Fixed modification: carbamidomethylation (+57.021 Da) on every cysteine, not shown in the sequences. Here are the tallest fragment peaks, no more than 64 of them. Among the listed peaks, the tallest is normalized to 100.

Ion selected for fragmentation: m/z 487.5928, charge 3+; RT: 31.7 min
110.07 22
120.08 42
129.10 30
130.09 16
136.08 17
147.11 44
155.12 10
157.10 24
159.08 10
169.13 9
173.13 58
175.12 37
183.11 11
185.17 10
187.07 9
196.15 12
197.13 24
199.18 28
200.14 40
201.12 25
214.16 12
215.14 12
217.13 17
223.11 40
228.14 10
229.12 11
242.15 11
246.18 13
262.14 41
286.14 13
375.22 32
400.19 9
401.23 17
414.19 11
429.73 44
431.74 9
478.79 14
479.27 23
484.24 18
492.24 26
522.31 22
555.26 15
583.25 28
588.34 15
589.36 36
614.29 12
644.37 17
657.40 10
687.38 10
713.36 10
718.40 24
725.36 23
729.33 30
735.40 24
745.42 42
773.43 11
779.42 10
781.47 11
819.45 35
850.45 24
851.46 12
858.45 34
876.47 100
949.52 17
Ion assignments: 147.11 is y1 +K; 183.11 is y3^2+ +AF; 781.47 is y7; 583.25 is b5; 414.19 is b7^2+ +PF; 492.24 is b9^2+ +VG; 129.10 is y1-H2O; 130.09 is y1-NH3; 110.07 is immonium H; 120.08 is immonium F
Plausible peptides:
#1 RDSSHPFVGLAFK (90%)
Calculated mass: 1459.7572 Da | Precursor mass error: -0.4 ppm | Intensity explained: 17% | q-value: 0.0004 | Taxon: Bos taurus | Residues whose order the peaks leave open: R1-H5, V8-G9, A11-F12
Likely interfering peptide: ILDAVVAQEPLHR, charge 3, m/z 487.61; its peaks: 175.12 is y1; 522.31 is y4; 779.42 is y6; 850.45 is y7; 949.52 is y8

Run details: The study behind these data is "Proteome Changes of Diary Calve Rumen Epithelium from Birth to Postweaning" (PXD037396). Origin (species): Bos taurus. Sample details: strain: Holstein; material: rumen epithelium. Digestion protease: trypsin. Note that the data were acquired on Q Exactive HF with HCD fragmentation.